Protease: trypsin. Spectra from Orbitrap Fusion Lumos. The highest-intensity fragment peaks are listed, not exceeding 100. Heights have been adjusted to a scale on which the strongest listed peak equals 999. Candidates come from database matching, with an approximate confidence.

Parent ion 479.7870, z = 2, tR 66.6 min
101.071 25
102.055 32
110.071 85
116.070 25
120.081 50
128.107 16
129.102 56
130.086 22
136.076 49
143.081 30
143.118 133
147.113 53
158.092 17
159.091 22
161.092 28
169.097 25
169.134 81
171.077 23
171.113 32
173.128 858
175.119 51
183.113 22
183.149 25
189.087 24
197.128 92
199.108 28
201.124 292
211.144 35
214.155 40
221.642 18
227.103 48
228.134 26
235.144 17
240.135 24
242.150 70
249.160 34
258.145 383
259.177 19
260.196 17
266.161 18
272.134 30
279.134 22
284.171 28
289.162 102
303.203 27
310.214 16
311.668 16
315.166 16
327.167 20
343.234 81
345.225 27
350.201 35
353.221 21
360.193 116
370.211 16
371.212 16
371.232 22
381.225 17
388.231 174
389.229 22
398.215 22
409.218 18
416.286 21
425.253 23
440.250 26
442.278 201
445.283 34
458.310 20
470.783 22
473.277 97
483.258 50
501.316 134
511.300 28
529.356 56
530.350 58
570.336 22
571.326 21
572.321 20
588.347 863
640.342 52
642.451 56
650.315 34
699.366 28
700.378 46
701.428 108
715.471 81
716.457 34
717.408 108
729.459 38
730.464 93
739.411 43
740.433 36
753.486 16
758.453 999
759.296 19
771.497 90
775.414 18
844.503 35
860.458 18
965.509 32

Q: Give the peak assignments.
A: y1 +R = 175.119; y3 +GG = 289.162; y4 +V = 388.231; y5 +I = 501.316; y6 +S = 588.347; y7 +I = 701.428; y8 +G = 758.453; b2 +SL = 201.124; b3 +G = 258.145; b4 +I = 371.232; y1-NH3 = 158.092; y3-NH3 = 272.134; y6-H2O = 570.336; y6-NH3 = 571.326; b2-H2O = 183.113; b3-H2O = 240.135; b4-H2O = 353.221; b5-H2O = 440.250; a2 = 173.128; a4 = 343.234; prec-H2O++ = 470.783; internal-LG-CO = 143.118; internal-LG = 171.113

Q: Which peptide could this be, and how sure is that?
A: SLGISIVGGR
ID confidence: 99%
Could also be: none in contention

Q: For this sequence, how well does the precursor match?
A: Theory gives m/z 479.7876; the error is then -1.3 ppm.

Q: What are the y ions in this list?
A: y1, y3, y4, y5, y6, y7 and y8.